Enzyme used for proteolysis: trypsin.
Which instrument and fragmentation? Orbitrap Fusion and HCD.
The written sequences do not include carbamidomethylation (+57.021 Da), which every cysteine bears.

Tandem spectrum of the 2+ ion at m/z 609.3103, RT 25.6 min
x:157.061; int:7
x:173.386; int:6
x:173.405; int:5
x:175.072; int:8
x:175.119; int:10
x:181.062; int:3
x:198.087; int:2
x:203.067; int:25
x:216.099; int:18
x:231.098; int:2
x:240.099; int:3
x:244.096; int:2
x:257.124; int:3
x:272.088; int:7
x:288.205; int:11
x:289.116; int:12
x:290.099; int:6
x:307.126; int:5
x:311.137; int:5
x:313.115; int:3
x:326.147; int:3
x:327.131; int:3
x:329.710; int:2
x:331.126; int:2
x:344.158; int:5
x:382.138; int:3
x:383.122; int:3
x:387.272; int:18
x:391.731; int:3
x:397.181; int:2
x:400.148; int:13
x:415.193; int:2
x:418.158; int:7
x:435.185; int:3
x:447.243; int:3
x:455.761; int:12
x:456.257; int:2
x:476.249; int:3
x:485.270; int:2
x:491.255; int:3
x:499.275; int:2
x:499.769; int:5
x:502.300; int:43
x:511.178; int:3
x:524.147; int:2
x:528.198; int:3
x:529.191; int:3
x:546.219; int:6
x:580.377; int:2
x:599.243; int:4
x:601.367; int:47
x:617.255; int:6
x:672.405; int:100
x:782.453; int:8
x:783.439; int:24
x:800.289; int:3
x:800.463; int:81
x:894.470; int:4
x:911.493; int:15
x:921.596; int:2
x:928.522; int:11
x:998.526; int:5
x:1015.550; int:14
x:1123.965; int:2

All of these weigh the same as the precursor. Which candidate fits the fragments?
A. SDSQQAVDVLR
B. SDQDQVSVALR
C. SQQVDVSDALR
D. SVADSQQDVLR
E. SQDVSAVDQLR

Option A: SDSQQAVDVLR. Count of matched b and y ions: 14 for A, 5 for B, 4 for C, 4 for D and 4 for E.

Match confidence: 99%
Annotation:
175.072  a2
175.119  y1
198.087  int(SQ-H2O)
203.067  b2
216.099  int(SQ)
257.124  int(QQ)
272.088  b3-H2O
288.205  y2
290.099  b3
313.115  int(DSQ-H2O)
326.147  int(SQQ-H2O)
331.126  int(DSQ)
344.158  int(SQQ)
387.272  y3
391.731  y7-H2O^2
400.148  b4-H2O
415.193  int(SQQA)
418.158  b4
455.761  y8-H2O^2
456.257  y8-NH3^2
485.270  y4-NH3
499.275  y9-H2O^2
499.769  y9-NH3^2
502.300  y4
529.191  b5-NH3
546.219  b5
599.243  b6-H2O
601.367  y5
617.255  b6
672.405  y6
782.453  y7-H2O
783.439  y7-NH3
800.463  y7
911.493  y8-NH3
928.522  y8
998.526  y9-NH3
1015.550  y9